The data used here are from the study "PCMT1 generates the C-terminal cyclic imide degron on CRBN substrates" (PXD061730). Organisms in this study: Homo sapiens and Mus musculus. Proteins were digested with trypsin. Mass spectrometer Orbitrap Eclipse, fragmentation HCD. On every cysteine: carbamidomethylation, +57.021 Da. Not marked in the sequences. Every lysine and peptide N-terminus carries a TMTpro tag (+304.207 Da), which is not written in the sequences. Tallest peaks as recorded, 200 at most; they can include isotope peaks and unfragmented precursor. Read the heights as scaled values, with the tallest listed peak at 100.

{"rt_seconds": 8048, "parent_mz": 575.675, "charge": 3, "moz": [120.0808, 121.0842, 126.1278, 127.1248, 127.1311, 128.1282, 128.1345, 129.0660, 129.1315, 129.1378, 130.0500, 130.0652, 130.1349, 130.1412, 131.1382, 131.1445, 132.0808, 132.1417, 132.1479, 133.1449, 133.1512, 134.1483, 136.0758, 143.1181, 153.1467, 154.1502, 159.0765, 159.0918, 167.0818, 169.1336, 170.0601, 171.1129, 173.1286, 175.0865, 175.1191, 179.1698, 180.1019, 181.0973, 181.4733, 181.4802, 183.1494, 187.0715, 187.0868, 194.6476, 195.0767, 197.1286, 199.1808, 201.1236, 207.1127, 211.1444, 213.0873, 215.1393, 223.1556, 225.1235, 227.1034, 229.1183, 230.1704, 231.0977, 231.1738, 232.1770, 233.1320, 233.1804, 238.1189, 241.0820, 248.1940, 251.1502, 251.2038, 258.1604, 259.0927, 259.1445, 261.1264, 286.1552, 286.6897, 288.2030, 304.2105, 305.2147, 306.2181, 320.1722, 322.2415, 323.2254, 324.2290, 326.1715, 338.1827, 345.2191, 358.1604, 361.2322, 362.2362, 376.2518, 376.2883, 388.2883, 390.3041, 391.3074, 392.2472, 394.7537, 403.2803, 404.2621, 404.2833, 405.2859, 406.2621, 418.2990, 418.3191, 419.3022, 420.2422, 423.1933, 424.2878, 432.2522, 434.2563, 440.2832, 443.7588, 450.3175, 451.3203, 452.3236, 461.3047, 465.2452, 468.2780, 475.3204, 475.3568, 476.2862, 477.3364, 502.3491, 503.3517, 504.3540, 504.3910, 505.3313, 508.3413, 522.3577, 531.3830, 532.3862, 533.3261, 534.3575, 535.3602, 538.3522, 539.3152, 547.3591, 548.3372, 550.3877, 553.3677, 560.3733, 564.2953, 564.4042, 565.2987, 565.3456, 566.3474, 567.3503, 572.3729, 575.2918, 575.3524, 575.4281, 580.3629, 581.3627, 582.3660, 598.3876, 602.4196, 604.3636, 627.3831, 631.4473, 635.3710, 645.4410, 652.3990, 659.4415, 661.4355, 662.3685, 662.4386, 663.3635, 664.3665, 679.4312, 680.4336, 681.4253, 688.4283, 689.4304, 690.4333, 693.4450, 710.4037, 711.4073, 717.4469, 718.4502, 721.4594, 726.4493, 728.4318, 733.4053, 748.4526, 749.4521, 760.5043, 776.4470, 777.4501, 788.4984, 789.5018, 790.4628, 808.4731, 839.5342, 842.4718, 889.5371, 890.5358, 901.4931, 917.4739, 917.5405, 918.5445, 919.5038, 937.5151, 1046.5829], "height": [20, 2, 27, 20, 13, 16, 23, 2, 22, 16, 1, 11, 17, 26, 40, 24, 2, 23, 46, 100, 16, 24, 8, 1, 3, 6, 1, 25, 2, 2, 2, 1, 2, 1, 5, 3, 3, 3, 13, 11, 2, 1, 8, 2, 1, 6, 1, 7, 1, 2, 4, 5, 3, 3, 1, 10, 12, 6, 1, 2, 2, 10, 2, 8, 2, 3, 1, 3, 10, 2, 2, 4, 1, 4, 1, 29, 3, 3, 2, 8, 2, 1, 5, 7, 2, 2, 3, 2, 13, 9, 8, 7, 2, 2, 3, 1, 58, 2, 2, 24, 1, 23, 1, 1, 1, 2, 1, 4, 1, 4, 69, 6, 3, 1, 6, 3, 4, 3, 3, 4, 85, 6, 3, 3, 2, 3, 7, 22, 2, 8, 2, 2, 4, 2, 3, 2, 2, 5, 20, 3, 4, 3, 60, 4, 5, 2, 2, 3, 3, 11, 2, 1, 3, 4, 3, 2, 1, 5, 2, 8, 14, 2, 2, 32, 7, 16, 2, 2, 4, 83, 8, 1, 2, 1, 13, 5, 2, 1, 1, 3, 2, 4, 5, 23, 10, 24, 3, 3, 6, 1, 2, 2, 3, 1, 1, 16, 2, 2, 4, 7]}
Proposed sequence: VVWVEELDK (0.70) or VVWVEEIDK (0.30)
These differ only by I and L, which have the same mass.
Precursor neutral mass: 1724.003 Da
Peaks accounted for, assuming the first: tag reporter (133.1449), b2+ (503.3517), b3+ (689.4304), y1+ (451.3203), y2+ (566.3474), b1+ (404.2833), tag reporter (132.1479), tag reporter (131.1382), tag ion (305.2147), tag reporter (126.1278), tag reporter (130.1412), imm(W) (159.0918), tag reporter (131.1445), b4+ (788.4984), tag reporter (134.1483), tag reporter (128.1345), tag reporter (132.1417), tag reporter (129.1315), tag reporter (127.1248), tag reporter (130.1349), y3+ (679.4312), tag reporter (128.1282), tag reporter (129.1378), b5+ (917.5405), tag reporter (133.1512), a3+ (661.4355), a1+ (376.2883), tag reporter (127.1311), internal VE (229.1183), internal EE (259.0927), internal EE-H2O (241.0820), b3+ 13C (690.4333), b6+ (1046.5829), internal VE-CO (201.1236), b2+ 13C (504.3540), internal EE-CO (231.0977), y4+ (808.4731), y1+ 13C (452.3236), a4+ (760.5043), a2+ (475.3568), internal VW (286.1552), y2+ 13C (567.3503), y5+ (937.5151), internal VW-CO (258.1604), b4+ 13C (789.5018), tag ion 13C (306.2181), y4-H2O+ (790.4628), y2-H2O+ (548.3372), y5-H2O+ (919.5038), b1+ 13C (405.2859), b5+ 13C (918.5445), internal VEE (358.1604), y3+ 13C (680.4336), a3+ 13C (662.4386)